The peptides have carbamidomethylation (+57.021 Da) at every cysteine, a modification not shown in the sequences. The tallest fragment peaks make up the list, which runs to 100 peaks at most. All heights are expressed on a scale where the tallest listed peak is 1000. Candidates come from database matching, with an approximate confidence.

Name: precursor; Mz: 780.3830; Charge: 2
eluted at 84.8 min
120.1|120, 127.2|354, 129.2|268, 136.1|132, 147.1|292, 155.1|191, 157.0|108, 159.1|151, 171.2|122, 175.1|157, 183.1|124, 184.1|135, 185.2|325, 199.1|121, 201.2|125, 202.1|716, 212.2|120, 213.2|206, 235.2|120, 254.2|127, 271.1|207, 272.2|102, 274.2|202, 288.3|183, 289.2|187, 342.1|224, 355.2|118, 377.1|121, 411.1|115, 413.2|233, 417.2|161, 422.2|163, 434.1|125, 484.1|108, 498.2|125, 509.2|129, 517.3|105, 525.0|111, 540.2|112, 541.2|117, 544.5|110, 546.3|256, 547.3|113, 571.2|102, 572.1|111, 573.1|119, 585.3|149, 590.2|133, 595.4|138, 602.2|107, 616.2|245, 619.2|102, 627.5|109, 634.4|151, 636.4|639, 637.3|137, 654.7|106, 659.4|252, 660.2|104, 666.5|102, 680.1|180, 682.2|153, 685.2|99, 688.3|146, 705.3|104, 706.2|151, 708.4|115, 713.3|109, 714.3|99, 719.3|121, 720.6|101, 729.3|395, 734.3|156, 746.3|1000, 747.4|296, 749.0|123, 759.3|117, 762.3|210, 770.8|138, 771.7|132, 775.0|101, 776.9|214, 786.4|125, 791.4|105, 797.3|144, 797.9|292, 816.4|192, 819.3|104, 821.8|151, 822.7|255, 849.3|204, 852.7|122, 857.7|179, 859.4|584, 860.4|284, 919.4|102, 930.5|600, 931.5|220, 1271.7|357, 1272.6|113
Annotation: 157.0 [y1-H2O+], 175.1 [y1+], 184.1 [b2-H2O+], 185.2 [b2-NH3+], 202.1 [b2+], 271.1 [b3-H2O+ or y2-NH3+], 288.3 [y2+], 289.2 [b3+], 417.2 [y3+], 484.1 [b5-NH3+], 546.3 [y4+], 547.3 [y4+ iso1], 602.2 [a6+], 636.4 [y11++], 659.4 [y5+], 660.2 [y5+ iso1], 729.3 [y6-NH3+], 746.3 [y6+], 747.4 [y6+ iso1], 797.3 [b8-NH3+], 859.4 [y7+], 860.4 [y7+ iso1], 930.5 [y8+], 931.5 [y8+ iso1], 1271.7 [y11+]
Leading candidate: NSSPDEALSLEEIR
Probability correct: 99%
Modifications: none
Molecular formula: C64H106N18O27
Monoisotopic mass: 1558.7475 Da
Precursor mass error: +2.5 ppm
Intensity explained: 41%
Cleavages seen: 10 of 13
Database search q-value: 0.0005
Source protein: DNA-dependent protein kinase catalytic subunit (Prkdc, P97313)
Residues: 838-851
Protein's organism: Mus musculus

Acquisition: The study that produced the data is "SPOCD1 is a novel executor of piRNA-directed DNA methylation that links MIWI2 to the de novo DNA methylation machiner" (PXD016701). Material from Mus musculus was analysed. Sample details: material: foetal testis; time: embryonic day 16.5; genotype: wild type; treatment: benzonase; extract: anti-HA immunoprecipitation. Protein cleavage by trypsin. Recorded with HCD fragmentation (instrument: Orbitrap Fusion Lumos). Fragment m/z values are accurate only to about 0.5.